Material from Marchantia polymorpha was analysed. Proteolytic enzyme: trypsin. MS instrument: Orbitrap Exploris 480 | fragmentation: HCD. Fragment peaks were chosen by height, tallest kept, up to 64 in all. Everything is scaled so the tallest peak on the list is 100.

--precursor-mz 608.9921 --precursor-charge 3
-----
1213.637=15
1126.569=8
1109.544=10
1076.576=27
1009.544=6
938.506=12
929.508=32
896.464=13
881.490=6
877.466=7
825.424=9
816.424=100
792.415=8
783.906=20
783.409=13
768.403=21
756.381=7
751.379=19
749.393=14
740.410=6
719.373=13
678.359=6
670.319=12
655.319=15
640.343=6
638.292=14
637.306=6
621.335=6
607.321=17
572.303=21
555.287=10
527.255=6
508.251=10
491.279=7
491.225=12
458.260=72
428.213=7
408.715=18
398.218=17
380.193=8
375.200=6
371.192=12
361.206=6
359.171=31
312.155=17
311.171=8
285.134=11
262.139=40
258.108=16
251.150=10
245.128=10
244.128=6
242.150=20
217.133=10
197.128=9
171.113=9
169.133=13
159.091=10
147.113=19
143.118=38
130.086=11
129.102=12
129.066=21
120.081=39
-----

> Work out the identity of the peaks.
120.081: immonium F
129.066: b2
129.102: y1-H2O
130.086: y1-NH3
143.118: int(GI-CO)
147.113: y1
169.133: int(PV-CO)
171.113: int(GI)
197.128: int(PV)
217.133: int(PF-CO)
242.150: b3
244.128: y2-H2O
245.128: int(PF)
251.150: int(IH)
258.108: int(QE)
262.139: y2
285.134: int(HF)
311.171: int(NPV)
312.155: int(PVD)
359.171: int(PFN)
361.206: y3
371.192: int(IQE)
375.200: b7²⁺
380.193: int(EIH)
398.218: int(IHF)
408.715: y7²⁺
428.213: int(GIQE)
458.260: y4
508.251: int(QEIH)
555.287: int(PFNPV)
572.303: y5
607.321: y10²⁺
670.319: int(PFNPVD)
719.373: y6
749.393: b7
783.409: y13-H2O²⁺
783.906: y13-NH3²⁺
792.415: y13²⁺
816.424: y7
877.466: y15²⁺
896.464: b8
929.508: y8
1009.544: b9
1076.576: y9
1213.637: y10

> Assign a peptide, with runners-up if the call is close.
AGIQEIHFLPFNPVDK
Confidence: 0.99

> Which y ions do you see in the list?
y1, y2, y3, y4, y5, y6, y7, y8, y9, y10, y13 and y15.